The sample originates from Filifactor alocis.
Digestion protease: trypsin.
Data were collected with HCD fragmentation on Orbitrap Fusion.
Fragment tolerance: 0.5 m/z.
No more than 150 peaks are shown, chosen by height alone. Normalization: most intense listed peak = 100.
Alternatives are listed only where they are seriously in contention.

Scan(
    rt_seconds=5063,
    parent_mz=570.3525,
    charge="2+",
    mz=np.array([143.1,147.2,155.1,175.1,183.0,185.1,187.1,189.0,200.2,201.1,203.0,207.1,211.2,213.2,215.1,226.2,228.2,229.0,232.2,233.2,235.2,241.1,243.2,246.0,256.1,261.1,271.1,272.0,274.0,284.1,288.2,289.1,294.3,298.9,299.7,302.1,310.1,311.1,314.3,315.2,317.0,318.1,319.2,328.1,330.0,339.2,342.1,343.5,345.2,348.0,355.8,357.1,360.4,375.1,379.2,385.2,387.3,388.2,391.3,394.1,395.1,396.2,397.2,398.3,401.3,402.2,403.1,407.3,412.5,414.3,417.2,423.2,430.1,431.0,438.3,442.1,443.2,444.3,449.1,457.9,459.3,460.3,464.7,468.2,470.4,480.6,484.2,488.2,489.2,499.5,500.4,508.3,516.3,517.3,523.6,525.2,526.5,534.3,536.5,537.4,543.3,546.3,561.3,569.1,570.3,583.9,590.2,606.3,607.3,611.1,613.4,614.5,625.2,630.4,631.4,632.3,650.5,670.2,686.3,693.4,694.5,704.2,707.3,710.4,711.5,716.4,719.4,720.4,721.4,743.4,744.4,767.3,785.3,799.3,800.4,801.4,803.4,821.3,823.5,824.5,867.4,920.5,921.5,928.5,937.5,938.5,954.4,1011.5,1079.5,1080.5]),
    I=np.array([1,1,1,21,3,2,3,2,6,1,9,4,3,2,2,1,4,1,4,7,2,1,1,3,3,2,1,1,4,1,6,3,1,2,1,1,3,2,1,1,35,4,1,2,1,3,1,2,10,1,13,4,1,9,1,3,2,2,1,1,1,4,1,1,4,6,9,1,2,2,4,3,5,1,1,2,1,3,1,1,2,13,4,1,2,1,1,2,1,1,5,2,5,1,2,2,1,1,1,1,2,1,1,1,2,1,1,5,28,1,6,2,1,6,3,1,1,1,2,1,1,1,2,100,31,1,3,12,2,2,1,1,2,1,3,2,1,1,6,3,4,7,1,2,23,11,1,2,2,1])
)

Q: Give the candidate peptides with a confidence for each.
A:
#1 AMNLPLVIIR (secure)

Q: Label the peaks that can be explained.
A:
- y(1), 175.1
- b(2), 203.0
- y(2), 288.2
- b(3), 317.0
- y(6)^2, 355.8
- y(3), 401.3
- a(4), 402.2
- b(4), 430.1
- b(4) iso1, 431.0
- y(4), 500.4
- y(5), 613.4
- y(5) iso1, 614.5
- y(6), 710.4
- y(6) iso1, 711.5
- y(7), 823.5
- y(8)-NH3, 920.5
- y(8)-NH3 iso1, 921.5
- y(8), 937.5
- y(8) iso1, 938.5

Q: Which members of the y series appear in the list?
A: y1, y2, y3, y4, y5, y6, y7 and y8.

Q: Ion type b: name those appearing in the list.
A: b2, b3 and b4.

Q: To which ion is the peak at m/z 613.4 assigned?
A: The signal at m/z 613.4 is annotated y(5): the last 5 residues (LVIIR), charge 1+.